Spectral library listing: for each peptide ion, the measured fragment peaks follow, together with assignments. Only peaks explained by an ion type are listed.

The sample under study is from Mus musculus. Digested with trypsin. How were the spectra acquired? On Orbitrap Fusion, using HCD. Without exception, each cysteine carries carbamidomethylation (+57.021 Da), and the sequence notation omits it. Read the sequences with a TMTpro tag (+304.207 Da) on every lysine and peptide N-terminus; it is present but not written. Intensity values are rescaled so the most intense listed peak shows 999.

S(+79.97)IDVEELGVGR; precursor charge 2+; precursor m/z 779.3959
175.12 51 y1+
487.32 35 b2-H3PO4+
501.31 69 y5+
602.35 85 b3-H3PO4+
630.36 49 y6+
730.41 999 p-H3PO4++
759.40 36 y7+
858.47 208 y8+
973.49 40 y9+
1086.58 43 y10+
1087.58 51 y10+ isotope
Posterior probability: 99%

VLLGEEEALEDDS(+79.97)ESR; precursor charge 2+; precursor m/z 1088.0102
175.12 59 y1+
262.15 145 y2+
305.22 85 tag ion
376.29 81 a1+
404.28 381 b1+
460.22 129 y4-H3PO4+
517.37 178 b2+
575.24 201 y5-H3PO4+
630.46 140 b3+
690.26 52 y6-H3PO4+
816.52 79 b5+
1039.02 999 p-H3PO4++
1074.60 79 b7+
1079.01 52 p-H2O++
1145.65 66 b8+
1447.59 123 y13-H3PO4+
1560.68 67 y14-H3PO4+
1673.75 98 y15-H3PO4+
Posterior probability: 95%

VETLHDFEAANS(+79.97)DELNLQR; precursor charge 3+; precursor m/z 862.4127
110.07 597 H immonium
175.12 132 y1+
253.09 163 internal HD
303.18 79 y2+
404.28 80 b1+
442.76 193 b5++
500.28 999 b6++
533.33 95 b2+
573.81 224 b7++
634.37 189 b3+
638.33 265 b8++
643.39 70 y5+
673.85 190 b9++
709.37 74 b10++
719.46 88 a4+
729.45 79 b4-H2O+
747.46 435 b4+
772.43 186 y6+
887.46 78 y7+
956.48 75 y8-H3PO4+
1070.52 246 y9-H3PO4+
1141.55 165 y10-H3PO4+
1212.59 163 y11-H3PO4+
1341.64 125 y12-H3PO4+
1488.71 72 y13-H3PO4+
1489.71 83 y13-H3PO4+ isotope
Posterior probability: 99%